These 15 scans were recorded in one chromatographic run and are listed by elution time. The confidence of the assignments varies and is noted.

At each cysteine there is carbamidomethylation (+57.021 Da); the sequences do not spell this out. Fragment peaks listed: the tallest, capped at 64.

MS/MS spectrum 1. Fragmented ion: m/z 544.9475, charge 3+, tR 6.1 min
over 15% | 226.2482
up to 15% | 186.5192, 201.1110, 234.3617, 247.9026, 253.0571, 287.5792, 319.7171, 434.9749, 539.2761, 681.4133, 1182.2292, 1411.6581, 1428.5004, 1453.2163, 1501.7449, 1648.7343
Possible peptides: no confident match

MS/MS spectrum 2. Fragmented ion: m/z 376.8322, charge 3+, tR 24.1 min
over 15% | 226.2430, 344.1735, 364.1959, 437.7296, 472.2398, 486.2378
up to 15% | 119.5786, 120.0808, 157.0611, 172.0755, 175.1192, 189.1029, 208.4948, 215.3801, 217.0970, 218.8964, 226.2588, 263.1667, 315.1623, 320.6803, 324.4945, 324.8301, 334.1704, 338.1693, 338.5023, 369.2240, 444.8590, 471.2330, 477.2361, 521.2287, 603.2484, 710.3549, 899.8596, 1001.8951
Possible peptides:
#1 SS(ph)FSDRPPR, 99%
Elemental formula: C44H70N15O18P
Calculated mass: 1127.4761 Da
Bonds covered: 7 of 8
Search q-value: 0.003
Ions assigned: imm F (120.08); b2-H3PO4 (157.06); y1 (175.12); y4²⁺ (263.17); y5²⁺ (320.68); precursor-H3PO4³⁺ (344.17); y6²⁺ (364.20); y3 (369.22); y7²⁺ (437.73); y8-H3PO4²⁺ (472.24); y8²⁺ (521.23); y6-NH3 (710.35)

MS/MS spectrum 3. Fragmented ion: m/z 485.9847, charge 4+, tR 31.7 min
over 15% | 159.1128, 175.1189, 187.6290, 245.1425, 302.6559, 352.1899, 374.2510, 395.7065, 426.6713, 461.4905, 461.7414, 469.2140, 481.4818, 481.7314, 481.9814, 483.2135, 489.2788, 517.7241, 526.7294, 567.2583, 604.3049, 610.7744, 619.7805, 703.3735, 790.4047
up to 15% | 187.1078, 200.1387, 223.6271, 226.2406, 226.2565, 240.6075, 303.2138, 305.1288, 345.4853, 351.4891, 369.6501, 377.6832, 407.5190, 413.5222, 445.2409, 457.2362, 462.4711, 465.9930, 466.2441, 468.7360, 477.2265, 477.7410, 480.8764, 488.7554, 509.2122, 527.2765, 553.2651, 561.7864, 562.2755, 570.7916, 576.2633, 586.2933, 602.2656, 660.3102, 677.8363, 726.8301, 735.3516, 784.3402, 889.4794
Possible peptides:
#1 AS(ph)GCEKEIAVIVDINSR, 60%
Ions assigned: y1 (175.12); y4²⁺ (245.14); y5²⁺ (302.66); y6²⁺ (352.19); precursor-H3PO4⁴⁺ (461.49); precursor-H3PO4⁴⁺ 13C (461.74); precursor-H2O⁴⁺ (481.48); precursor-NH3⁴⁺ (481.73); precursor-NH3⁴⁺ 13C (481.98); y4 (489.28); b11-H3PO4²⁺ (570.79); y5-H2O (586.29); y5 (604.30); b11-H2O²⁺ (610.77); b11²⁺ (619.78); b12-H2O²⁺ (660.31); b13-H3PO4²⁺ (677.84); y6 (703.37); b13²⁺ (726.83)

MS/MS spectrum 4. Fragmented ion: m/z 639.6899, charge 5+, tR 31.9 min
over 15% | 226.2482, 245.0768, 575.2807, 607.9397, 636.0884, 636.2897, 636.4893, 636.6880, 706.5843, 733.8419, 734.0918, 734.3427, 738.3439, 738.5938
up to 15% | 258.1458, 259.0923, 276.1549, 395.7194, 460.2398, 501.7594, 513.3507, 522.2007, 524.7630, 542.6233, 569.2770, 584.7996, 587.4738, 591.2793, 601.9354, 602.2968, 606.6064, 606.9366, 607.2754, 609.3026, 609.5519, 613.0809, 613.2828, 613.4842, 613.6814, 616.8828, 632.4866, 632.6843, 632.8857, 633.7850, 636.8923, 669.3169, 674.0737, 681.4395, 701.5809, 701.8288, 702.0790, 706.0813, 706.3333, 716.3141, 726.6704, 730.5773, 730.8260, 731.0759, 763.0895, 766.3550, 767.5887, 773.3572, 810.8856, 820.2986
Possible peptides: no confident match

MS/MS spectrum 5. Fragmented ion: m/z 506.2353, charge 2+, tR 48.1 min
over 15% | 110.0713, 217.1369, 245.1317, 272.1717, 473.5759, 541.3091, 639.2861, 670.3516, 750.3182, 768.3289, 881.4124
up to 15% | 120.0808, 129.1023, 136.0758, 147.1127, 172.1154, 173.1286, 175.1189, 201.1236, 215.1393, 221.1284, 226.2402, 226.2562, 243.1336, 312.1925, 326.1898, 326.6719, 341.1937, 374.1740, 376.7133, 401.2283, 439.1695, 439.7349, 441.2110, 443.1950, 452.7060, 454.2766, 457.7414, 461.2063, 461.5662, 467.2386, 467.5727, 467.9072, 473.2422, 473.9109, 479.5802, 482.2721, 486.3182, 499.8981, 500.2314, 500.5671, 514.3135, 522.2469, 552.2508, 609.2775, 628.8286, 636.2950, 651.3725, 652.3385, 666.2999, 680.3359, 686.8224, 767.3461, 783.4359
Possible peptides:
#1 AGATASIS(ph)PR isolated at M+1, 30%
#2 FPTVQPS(ph)R, 20%
Ions assigned under the best match: y1 (175.12); y2 (272.17); y3-H3PO4 (341.19); y3 (439.17); b6-H2O (441.21); y4-H3PO4 (454.28); y5-H3PO4 (541.31); y4 (552.25); y5 (639.29)

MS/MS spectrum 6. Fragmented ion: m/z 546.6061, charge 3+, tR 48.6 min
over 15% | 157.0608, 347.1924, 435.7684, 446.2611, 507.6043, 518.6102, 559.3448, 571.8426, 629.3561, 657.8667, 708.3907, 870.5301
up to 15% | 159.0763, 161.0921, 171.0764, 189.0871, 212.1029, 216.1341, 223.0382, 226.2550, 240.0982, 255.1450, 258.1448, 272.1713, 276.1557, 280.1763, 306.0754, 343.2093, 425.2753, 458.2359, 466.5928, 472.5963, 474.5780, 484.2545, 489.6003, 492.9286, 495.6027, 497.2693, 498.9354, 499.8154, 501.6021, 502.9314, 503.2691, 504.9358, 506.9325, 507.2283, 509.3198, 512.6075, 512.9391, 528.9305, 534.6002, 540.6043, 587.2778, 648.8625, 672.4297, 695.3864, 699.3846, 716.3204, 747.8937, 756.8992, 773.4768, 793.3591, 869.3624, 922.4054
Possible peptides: unknown

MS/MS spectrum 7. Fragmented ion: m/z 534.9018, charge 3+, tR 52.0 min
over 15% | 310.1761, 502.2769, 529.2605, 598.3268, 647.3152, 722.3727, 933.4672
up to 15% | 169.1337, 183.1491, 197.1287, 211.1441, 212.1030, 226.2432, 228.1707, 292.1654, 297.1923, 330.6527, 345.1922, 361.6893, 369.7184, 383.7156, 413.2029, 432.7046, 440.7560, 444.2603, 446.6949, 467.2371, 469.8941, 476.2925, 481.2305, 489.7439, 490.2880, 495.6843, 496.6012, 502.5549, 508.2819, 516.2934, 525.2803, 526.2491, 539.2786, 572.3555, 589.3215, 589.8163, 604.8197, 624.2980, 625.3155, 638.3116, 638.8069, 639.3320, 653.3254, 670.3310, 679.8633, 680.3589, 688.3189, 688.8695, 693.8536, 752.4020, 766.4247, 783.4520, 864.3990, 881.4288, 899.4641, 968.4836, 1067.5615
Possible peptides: none found

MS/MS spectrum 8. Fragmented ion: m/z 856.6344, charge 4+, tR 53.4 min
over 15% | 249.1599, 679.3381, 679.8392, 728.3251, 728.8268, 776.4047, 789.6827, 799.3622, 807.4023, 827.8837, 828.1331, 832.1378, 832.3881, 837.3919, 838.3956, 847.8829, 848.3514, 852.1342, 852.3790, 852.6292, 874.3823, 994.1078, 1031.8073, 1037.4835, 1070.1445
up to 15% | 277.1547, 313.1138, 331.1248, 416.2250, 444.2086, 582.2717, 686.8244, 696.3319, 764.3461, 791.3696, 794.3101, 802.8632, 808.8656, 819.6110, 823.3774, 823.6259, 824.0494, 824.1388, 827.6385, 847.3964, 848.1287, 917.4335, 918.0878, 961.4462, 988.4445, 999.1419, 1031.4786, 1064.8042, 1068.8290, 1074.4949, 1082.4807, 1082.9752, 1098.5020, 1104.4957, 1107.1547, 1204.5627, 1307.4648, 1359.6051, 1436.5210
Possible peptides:
#1 NTDLNNTTEEKPDVEHQIEEKENESS(ph)SVK, 20%
#2 NTDLNNTTEEKPDVEHQIEEKENES(ph)SSVK, 20%
#3 NTDLNNTTEEKPDVEHQIEEKENESSS(ph)VK, 15%
Ions assigned under the best match: b3-H2O (313.11); b3 (331.12); b4 (444.21); b13-NH3²⁺ (728.33); y27⁴⁺ (802.86); precursor-H3PO4⁴⁺ (832.14); precursor-H3PO4⁴⁺ 13C (832.39); precursor-H2O⁴⁺ (852.13); precursor-NH3⁴⁺ (852.38); precursor-NH3⁴⁺ 13C (852.63); b8 (874.38); y23³⁺ (918.09); y25³⁺ (994.11); b18-NH3²⁺ (1031.48); y26³⁺ (1031.81); y27³⁺ (1070.14); y18²⁺ (1082.48); y18²⁺ 13C (1082.98); b19²⁺ (1104.50)

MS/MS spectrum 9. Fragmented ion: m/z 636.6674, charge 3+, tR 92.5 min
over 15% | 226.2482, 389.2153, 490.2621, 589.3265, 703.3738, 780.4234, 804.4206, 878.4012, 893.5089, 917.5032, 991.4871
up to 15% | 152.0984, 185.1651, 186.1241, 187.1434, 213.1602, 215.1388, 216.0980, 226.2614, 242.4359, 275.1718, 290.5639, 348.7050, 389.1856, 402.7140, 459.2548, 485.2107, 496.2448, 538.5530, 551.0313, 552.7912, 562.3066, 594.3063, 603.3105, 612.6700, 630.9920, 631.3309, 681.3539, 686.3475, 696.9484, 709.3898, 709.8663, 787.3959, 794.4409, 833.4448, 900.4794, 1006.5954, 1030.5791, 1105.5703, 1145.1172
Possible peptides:
#1 YKPCDLTLILADRSSR, 35%
Ions assigned: b6²⁺ (389.19); b3 (389.22); y7²⁺ (402.71); y8²⁺ (459.25); b8²⁺ (496.24); b9²⁺ (552.79); precursor-NH3³⁺ (630.99); precursor-NH3³⁺ 13C (631.33); b13²⁺ (780.42); y7-NH3 (787.40); y7 (804.42); b7 (878.40); y8-NH3 (900.48); y8 (917.50); b8 (991.49); y9 (1030.58)

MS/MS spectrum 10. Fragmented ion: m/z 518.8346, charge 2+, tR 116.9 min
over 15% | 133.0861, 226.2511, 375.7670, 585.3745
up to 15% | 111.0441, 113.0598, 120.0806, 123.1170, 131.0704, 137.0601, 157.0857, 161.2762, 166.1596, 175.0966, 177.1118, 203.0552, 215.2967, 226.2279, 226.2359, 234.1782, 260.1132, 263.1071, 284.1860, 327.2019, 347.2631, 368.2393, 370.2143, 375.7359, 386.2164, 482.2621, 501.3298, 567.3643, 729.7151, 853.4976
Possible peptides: no reliable match

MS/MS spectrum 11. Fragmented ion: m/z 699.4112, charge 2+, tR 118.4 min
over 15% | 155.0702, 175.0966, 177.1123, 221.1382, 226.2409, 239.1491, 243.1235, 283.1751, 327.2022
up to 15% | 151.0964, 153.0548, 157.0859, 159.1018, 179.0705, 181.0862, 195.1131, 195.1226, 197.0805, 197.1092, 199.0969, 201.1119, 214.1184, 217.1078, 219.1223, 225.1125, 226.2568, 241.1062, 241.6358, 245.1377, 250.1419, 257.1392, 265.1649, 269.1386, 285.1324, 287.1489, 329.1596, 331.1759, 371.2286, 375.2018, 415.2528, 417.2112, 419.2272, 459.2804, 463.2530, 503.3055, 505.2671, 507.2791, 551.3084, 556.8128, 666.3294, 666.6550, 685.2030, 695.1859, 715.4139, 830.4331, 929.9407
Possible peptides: none found

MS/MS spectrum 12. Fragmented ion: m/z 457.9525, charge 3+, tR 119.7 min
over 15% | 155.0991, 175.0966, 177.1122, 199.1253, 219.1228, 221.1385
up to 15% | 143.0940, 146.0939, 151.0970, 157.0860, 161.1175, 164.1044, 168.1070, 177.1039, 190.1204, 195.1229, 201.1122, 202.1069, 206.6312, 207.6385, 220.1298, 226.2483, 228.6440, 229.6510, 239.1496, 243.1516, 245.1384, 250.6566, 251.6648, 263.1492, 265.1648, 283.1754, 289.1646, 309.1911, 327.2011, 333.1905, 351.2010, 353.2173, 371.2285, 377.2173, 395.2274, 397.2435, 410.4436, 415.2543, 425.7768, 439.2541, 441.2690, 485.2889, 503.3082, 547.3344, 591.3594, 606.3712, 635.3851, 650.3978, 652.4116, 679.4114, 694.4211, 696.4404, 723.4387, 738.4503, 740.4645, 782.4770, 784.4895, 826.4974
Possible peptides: unidentified

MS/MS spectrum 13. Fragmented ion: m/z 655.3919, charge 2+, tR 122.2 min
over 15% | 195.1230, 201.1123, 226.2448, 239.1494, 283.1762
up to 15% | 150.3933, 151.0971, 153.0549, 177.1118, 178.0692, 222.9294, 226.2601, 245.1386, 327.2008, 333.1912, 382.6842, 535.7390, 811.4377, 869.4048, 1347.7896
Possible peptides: none found

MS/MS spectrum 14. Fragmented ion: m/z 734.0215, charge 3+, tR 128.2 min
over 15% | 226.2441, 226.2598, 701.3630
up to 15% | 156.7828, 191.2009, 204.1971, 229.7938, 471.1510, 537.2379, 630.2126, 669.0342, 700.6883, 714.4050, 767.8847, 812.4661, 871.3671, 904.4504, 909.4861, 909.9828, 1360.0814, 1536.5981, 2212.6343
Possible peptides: no reliable match

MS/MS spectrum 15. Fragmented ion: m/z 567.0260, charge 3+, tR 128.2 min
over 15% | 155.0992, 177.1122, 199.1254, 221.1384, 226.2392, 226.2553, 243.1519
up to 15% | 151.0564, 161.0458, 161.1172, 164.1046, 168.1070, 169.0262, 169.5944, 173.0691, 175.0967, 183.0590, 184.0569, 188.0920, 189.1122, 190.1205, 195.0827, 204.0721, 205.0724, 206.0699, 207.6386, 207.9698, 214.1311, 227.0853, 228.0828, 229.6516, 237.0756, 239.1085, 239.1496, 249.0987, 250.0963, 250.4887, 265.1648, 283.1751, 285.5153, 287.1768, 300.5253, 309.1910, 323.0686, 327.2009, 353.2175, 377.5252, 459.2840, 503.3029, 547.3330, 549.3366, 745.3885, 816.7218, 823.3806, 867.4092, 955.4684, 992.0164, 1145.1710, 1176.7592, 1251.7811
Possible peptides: unknown

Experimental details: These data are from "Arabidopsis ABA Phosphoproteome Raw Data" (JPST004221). The sample was prepared from Arabidopsis thaliana. The study tracks how the Arabidopsis phosphoproteome responds to abscisic acid over time in shoots and roots. Two-week-old wild-type Col-0 seedlings were treated with 50 µM ABA for 0, 15, 30 and 90 min, with three independent biological replicates per condition. Proteins were subjected to digestion with trypsin. Fragmentation by HCD; spectra measured on Q Exactive.